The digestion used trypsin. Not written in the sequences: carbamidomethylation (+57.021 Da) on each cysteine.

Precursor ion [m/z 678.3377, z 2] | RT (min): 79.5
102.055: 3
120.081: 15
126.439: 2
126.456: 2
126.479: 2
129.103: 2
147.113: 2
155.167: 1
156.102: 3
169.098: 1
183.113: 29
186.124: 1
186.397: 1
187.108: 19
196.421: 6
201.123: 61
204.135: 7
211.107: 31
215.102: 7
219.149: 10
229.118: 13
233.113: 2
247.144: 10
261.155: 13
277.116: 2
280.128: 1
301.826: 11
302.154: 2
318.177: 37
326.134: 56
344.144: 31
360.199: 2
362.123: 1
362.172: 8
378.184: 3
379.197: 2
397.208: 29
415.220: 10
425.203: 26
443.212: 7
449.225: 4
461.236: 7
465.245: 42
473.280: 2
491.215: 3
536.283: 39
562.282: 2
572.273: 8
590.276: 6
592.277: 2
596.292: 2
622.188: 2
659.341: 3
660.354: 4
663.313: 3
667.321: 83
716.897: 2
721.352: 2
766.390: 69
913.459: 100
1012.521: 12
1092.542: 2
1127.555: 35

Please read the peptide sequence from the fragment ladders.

Since the precursor at m/z 678.3377 has charge 2+, its neutral mass is 1354.661 Da.

y ions read from the C-terminal end; the starting point is water plus a proton (19.018):
y1 147.113: +128.095 = K
y2 204.135: +57.022 = G
y3 261.155: +57.020 = G
y4 318.177: +57.022 = G
y5 465.245: +147.068 = F
y6 536.283: +71.038 = A
y7 667.321: +131.038 = M
y8 766.390: +99.069 = V
y9 913.459: +147.069 = F
y10 1012.521: +99.062 = V
y11 1127.555: +115.034 = D
Mass difference, last y ion to MH+: 228.11 = maybe D + L/I, or E + V, or M + P; order not shown

b ladder, starting at 1.007 for a proton, read from the N-terminus:
b2 229.118: +228.111 = maybe D + L/I, or E + V, or M + P; order not shown
b3 344.144: +115.026 = D
b4 443.212: +99.068 = V
b5 590.276: +147.064 = F

Combined: [228.111]DVFVMAFGGGK. These steps give only the mass of each gap.

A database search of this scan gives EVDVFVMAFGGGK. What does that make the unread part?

228.111 Da is EV, whose residues add up to 228.111.
The peptide's calculated mass is 1354.659 Da.

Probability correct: 0.99
Explained peaks: 147.113 = y1, 204.135 = y2, 261.155 = y3, 318.177 = y4, 465.245 = y5, 536.283 = y6, 667.321 = y7, 766.390 = y8, 913.459 = y9, 1012.521 = y10, 1127.555 = y11, 229.118 = b2, 344.144 = b3, 443.212 = b4, 590.276 = b5, 129.103 = y1-H2O, 186.124 = y2-H2O, 187.108 = y2-NH3, 211.107 = b2-H2O, 326.134 = b3-H2O, 425.203 = b4-H2O, 572.273 = b5-H2O, 102.055 = a1, 201.123 = a2, 415.220 = a4, 562.282 = a5, 215.102 = int(VD), 219.149 = int(VF-CO), 247.144 = int(VF), 302.154 = int(VMA), 362.172 = int(DVF), 378.184 = int(FVM), 461.236 = int(VDVF), 120.081 = immonium F